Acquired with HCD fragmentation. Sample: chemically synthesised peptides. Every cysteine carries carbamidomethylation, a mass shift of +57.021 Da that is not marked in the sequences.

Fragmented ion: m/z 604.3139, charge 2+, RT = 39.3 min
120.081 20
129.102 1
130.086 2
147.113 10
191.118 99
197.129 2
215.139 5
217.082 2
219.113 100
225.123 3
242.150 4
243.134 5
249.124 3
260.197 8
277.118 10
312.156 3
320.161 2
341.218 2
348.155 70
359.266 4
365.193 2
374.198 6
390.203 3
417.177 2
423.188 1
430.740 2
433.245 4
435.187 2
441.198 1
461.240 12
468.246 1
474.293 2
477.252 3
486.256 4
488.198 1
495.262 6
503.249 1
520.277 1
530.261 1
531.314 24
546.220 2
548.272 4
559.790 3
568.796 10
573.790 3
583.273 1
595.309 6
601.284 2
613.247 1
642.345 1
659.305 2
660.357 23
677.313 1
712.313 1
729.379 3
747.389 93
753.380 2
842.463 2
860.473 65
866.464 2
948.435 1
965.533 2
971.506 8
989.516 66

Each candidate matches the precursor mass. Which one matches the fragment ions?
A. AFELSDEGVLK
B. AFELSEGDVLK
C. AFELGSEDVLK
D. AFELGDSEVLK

Candidate B. In terms of matched b and y ions, the counts are 16 for A, 19 for B, 15 for C and 14 for D.

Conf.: 99%
Fragment annotation:
  219.113 b2
  191.118 a2
  747.389 y7
  348.155 b3
  989.516 y9
  860.473 y8
  531.314 y5
  660.357 y6
  120.081 imm(F)
  461.240 b4
  277.118 internal FE
  568.796 y10^2
  147.113 y1
  971.506 y9-H2O
  260.197 y2
  595.309 p-H2O^2
  374.198 y7^2
  495.262 y9^2
  243.134 internal EL
  215.139 internal EL-CO
  359.266 y3
  548.272 b5
  486.256 y9-H2O^2
  433.245 a4
  390.203 internal FEL
  729.379 y7-H2O
  225.123 internal EL-H2O
  249.124 internal FE-CO
  559.790 y10-H2O^2
  474.293 y4
  320.161 a3
  365.193 y7-H2O^2
  130.086 y1-NH3
  842.463 y8-H2O
  659.305 b6-H2O
  217.082 internal SE
  430.740 y8^2
  530.261 b5-H2O
  642.345 y6-H2O
  520.277 a5
  948.435 b9
  677.313 b6
  129.102 y1-H2O